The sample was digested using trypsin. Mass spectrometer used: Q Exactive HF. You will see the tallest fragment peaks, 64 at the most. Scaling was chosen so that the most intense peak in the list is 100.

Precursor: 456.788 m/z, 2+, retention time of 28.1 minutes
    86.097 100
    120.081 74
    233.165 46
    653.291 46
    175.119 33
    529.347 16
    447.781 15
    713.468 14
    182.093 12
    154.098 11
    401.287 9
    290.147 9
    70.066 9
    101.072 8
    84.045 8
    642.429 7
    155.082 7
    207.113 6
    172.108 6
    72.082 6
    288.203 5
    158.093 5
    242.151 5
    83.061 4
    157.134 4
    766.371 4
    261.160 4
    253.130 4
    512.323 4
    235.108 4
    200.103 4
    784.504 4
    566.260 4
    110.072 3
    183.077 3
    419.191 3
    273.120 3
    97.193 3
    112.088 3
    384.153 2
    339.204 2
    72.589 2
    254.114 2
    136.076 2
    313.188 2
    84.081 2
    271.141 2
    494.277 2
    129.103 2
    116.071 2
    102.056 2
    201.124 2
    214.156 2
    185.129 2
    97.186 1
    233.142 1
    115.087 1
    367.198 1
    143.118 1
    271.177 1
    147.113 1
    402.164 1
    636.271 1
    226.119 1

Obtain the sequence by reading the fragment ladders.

The precursor's neutral mass is 911.561 Da, given m/z 456.788 and charge 2+.

y series, read from the C-terminus, starting from water plus a proton (19.018):
y1 175.119: +156.101 = R
y2 288.203: +113.084 = L/I
y3 401.287: +113.084 = L/I
y4 529.347: +128.060 = Q
y5 642.429: +113.082 = L/I
y6 713.468: +71.039 = A
y7 784.504: +71.036 = A
Final y -> MH+: 128.06 = Q

Stepping through the b ions from the N-terminus, beginning from a proton (1.007):
b2 200.103: +199.096 = a gap that fits A + Q (order open)
b3 271.141: +71.038 = A

Assigned peptide QAALQILR, theoretical mass 911.555 Da. These steps cannot tell L from I.

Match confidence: almost certain, 99%
Fragment assignments:
| m/z | ion |
|---|---|
| 84.045 | immonium Q-17 |
| 86.097 | immonium L/I |
| 101.072 | a1 |
| 112.088 | immonium R-17 |
| 157.134 | AL-28 internal |
| 158.093 | y1-17 |
| 172.108 | a2 |
| 175.119 | y1 |
| 182.093 | b2-18 |
| 183.077 | b2-17 |
| 185.129 | AL internal |
| 200.103 | b2 |
| 214.156 | LQ-28 internal |
| 242.151 | LQ internal |
| 253.130 | b3-18 |
| 254.114 | b3-17 |
| 271.141 | b3 |
| 271.177 | y2-17 |
| 288.203 | y2 |
| 313.188 | ALQ internal |
| 367.198 | b4-17 |
| 401.287 | y3 |
| 447.781 | precursor-18^2+ |
| 494.277 | b5-18 |
| 512.323 | y4-17 |
| 529.347 | y4 |
| 642.429 | y5 |
| 713.468 | y6 |
| 784.504 | y7 |